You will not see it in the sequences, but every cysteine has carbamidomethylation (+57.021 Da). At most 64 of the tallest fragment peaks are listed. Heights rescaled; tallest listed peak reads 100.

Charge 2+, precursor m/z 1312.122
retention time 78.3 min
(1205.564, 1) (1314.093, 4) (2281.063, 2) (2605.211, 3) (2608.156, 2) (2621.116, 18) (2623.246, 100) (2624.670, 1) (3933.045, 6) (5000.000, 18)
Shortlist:
#1 DVKPLIDEYFANGDANDVAQCLR (prob. 60%)
#2 something unlisted (prob. 40%)
Marked peaks: {"y(20)": 2281.06, "precursor": 2623.25}

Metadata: Species sampled: Adineta vaga. Conditions of this sample: material: whole animal soluble protein extract. The proteins underwent trypsin digestion. The experiment used timsTOF Pro as its mass spectrometer.